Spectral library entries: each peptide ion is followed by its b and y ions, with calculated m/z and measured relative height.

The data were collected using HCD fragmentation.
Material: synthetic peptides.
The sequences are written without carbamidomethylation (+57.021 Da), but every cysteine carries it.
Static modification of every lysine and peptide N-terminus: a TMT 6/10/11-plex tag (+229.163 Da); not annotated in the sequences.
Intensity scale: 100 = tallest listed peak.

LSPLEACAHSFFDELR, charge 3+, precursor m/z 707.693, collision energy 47
175.12, Intensität 48 [y1]
288.20, Intensität 52 [y2]
343.25, Intensität 43 [b1]
417.25, Intensität 38 [y3]
430.29, Intensität 100 [b2]
527.34, Intensität 4 [b3]
532.27, Intensität 5 [y4]
604.82, Intensität 2 [b9++]
640.42, Intensität 55 [b4]
648.33, Intensität 2 [b10++]
679.34, Intensität 9 [y5]
769.47, Intensität 63 [b5]
826.41, Intensität 15 [y6]
840.50, Intensität 27 [b6]
913.44, Intensität 36 [y7]
1000.53, Intensität 16 [b7]
1050.50, Intensität 10 [y8]
1071.57, Intensität 8 [b8]
1121.54, Intensität 6 [y9]
1281.57, Intensität 2 [y10]
1352.61, Intensität 2 [y11]

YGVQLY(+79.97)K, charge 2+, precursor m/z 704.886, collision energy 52
376.28, Intensität 33 [y1]
393.23, Intensität 62 [b1]
450.26, Intensität 100 [b2]
549.32, Intensität 49 [b3]
619.31, Intensität 8 [y2]
677.38, Intensität 31 [b4]
732.39, Intensität 5 [y3]
790.47, Intensität 4 [b5]

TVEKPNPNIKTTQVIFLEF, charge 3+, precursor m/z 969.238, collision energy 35
166.09, Intensität 4 [y1]
295.13, Intensität 2 [y2]
331.22, Intensität 3 [b1]
430.29, Intensität 2 [b2]
458.80, Intensität 8 [b4++]
559.33, Intensität 6 [b3]
564.34, Intensität 18 [b6++]
612.87, Intensität 2 [b7++]
669.89, Intensität 8 [b8++]
726.43, Intensität 6 [b9++]
784.47, Intensität 100 [y11++]
905.06, Intensität 7 [b10++]
916.59, Intensität 7 [b4]
955.59, Intensität 5 [b11++]
1006.11, Intensität 5 [b12++]
1013.64, Intensität 1 [b5]
1070.14, Intensität 22 [b13++]
1119.67, Intensität 25 [b14++]
1127.68, Intensität 6 [b6]
1176.22, Intensität 19 [b15++]
1224.74, Intensität 3 [b7]
1249.75, Intensität 10 [b16++]
1306.29, Intensität 2 [b17++]
1338.78, Intensität 2 [b8]
1370.81, Intensität 1 [b18++]
1451.86, Intensität 1 [b9]

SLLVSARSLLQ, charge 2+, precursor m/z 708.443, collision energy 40
147.08, Intensität 60 [y1]
260.16, Intensität 29 [y2]
317.20, Intensität 81 [b1]
430.29, Intensität 79 [b2]
478.81, Intensität 40 [b7++]
522.32, Intensität 27 [b8++]
543.37, Intensität 100 [b3]
578.87, Intensität 28 [b9++]
616.38, Intensität 8 [y5]
635.41, Intensität 27 [b10++]
642.44, Intensität 68 [b4]
687.41, Intensität 12 [y6]
729.47, Intensität 46 [b5]
774.45, Intensität 32 [y7]
800.51, Intensität 23 [b6]
873.52, Intensität 31 [y8]
986.60, Intensität 28 [y9]
1099.68, Intensität 21 [y10]

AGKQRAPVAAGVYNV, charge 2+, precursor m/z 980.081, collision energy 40
232.13, Intensität 14 [y2]
301.21, Intensität 13 [b1]
358.23, Intensität 3 [b2]
584.37, Intensität 4 [b7++]
633.91, Intensität 18 [b8++]
669.42, Intensität 27 [b9++]
704.94, Intensität 26 [b10++]
715.49, Intensität 4 [b3]
733.45, Intensität 100 [b11++]
782.99, Intensität 26 [b12++]
843.55, Intensität 6 [b4]
864.52, Intensität 14 [b13++]
921.54, Intensität 13 [b14++]
999.65, Intensität 4 [b5]
1465.90, Intensität 7 [b11]

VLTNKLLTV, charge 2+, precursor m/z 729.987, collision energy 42
219.13, Intensität 6 [y2]
329.24, Intensität 100 [b1]
442.32, Intensität 48 [b2]
507.84, Intensität 83 [b5++]
543.37, Intensität 23 [b3]
564.38, Intensität 72 [b6++]
620.92, Intensität 39 [b7++]
657.41, Intensität 23 [b4]
671.45, Intensität 10 [b8++]
802.56, Intensität 8 [y5]
916.60, Intensität 9 [y6]
1014.67, Intensität 3 [b5]
1017.65, Intensität 10 [y7]
1130.73, Intensität 11 [y8]

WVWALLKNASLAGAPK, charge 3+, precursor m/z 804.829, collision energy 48
376.28, Intensität 26 [y1]
416.25, Intensität 100 [b1]
473.33, Intensität 92 [y2]
515.32, Intensität 61 [b2]
544.37, Intensität 6 [y3]
601.39, Intensität 14 [y4]
672.42, Intensität 12 [y5]
678.43, Intensität 3 [b7++]
701.40, Intensität 38 [b3]
735.46, Intensität 5 [b8++]
770.97, Intensität 1 [b9++]
772.43, Intensität 43 [b4]
785.51, Intensität 4 [y6]
814.49, Intensität 4 [b10++]
856.55, Intensität 4 [y13++]
872.54, Intensität 4 [y7]
885.52, Intensität 23 [b5]
943.58, Intensität 2 [y8]
970.58, Intensität 2 [b14++]
998.60, Intensität 9 [b6]

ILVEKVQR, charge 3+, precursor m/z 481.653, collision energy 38
175.12, Intensität 71 [y1]
303.18, Intensität 7 [y2]
343.25, Intensität 34 [b1]
380.26, Intensität 27 [y4++]
402.25, Intensität 7 [y3]
444.78, Intensität 6 [y5++]
456.34, Intensität 40 [b2]
494.31, Intensität 15 [y6++]
521.36, Intensität 100 [b5++]
550.85, Intensität 52 [y7++]
555.41, Intensität 24 [b3]
570.89, Intensität 43 [b6++]
634.92, Intensität 44 [b7++]
684.45, Intensität 17 [b4]
759.50, Intensität 3 [y4]
888.55, Intensität 4 [y5]
987.61, Intensität 5 [y6]
1100.70, Intensität 5 [y7]

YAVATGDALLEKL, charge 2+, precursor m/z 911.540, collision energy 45
393.23, Intensität 91 [b1]
464.27, Intensität 100 [b2]
489.36, Intensität 26 [y2]
563.34, Intensität 55 [b3]
618.40, Intensität 16 [y3]
634.38, Intensität 28 [b4]
731.49, Intensität 10 [y4]
735.42, Intensität 7 [b5]
792.45, Intensität 4 [b6]
844.57, Intensität 3 [y5]
907.47, Intensität 38 [b7]
915.61, Intensität 7 [y6]
978.51, Intensität 11 [b8]
1091.59, Intensität 5 [b9]
1204.68, Intensität 2 [b10]

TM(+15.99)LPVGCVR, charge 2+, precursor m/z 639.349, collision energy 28
175.12, Intensität 90 [y1]
274.19, Intensität 14 [y2]
331.22, Intensität 53 [b1]
344.18, Intensität 5 [y6++]
434.22, Intensität 6 [y3]
478.25, Intensität 27 [b2]
491.24, Intensität 12 [y4]
590.31, Intensität 8 [y5]
591.34, Intensität 45 [b3]
687.36, Intensität 100 [y6]
787.46, Intensität 14 [b5]
800.44, Intensität 33 [y7]
844.48, Intensität 12 [b6]
947.48, Intensität 8 [y8]
1004.51, Intensität 12 [b7]
1103.58, Intensität 5 [b8]

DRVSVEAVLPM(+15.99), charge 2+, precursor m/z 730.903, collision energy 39
166.05, Intensität 38 [y1]
263.11, Intensität 100 [y2]
345.20, Intensität 10 [b1]
376.19, Intensität 4 [y3]
393.74, Intensität 2 [b5++]
458.26, Intensität 38 [b6++]
493.78, Intensität 33 [b7++]
501.30, Intensität 3 [b2]
543.31, Intensität 16 [b8++]
599.85, Intensität 3 [b9++]
600.37, Intensität 3 [b3]
687.40, Intensität 1 [b4]
786.47, Intensität 1 [b5]
915.51, Intensität 14 [b6]
986.55, Intensität 14 [b7]
1085.62, Intensität 11 [b8]
1198.70, Intensität 3 [b9]